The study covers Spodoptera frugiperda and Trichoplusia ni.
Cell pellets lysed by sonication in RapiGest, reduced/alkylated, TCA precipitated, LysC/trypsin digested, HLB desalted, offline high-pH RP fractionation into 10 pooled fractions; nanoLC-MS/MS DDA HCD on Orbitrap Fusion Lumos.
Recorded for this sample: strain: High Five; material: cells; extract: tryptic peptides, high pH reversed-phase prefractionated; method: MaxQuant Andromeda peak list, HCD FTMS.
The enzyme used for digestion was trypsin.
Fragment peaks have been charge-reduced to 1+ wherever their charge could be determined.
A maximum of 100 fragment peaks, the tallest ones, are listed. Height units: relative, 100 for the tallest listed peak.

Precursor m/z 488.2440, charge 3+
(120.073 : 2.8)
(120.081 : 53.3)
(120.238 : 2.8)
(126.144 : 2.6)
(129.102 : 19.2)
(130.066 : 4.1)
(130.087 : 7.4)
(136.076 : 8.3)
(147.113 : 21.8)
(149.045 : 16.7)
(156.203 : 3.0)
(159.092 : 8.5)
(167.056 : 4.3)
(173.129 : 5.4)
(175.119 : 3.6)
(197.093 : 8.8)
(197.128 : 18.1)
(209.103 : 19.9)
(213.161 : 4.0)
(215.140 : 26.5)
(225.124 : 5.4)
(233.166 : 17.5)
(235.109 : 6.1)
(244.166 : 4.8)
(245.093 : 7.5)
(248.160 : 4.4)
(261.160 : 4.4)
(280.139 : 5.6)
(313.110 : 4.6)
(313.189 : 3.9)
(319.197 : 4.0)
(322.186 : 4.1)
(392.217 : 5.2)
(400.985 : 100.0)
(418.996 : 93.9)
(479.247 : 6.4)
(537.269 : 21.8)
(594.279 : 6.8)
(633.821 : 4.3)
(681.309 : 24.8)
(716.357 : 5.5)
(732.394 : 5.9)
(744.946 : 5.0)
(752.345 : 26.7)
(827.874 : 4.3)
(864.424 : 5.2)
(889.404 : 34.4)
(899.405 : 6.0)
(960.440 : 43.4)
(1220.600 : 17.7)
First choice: ELFLAHASN(+0.98)STGSK (confidence 99%)
Mods: deamidation on N9 | Formula: C63H99N17O23 | Precursor mass error: +0.1 ppm | Backbone bonds with an ion: 10 of 13 | Source protein: CCAAT/enhancer-binding protein gamma-like (LOC113494258, A0A7E5VJ43) | Residues: 87-100 | Neutral mass: 1461.710 Da | Order not fixed by the main ion series: E1-L2, T11-S13
Fragment annotation: Imm-F at 120.08 | y10 at 960.44 | y9 at 889.40 | y8 at 752.35 | a2 at 215.14 | y7 at 681.31 | y1 at 147.11 | y11(2+) at 537.27 | internal-AH at 209.10 | y1-H2O at 129.10 | y12 at 1220.60 | internal-LF-CO at 233.17 | y1-NH3 at 130.09 | y6 at 594.28 | y5 at 479.25 | b2-H2O at 225.12 | y4 at 392.22 | internal-LF at 261.16 | internal-LAH at 322.19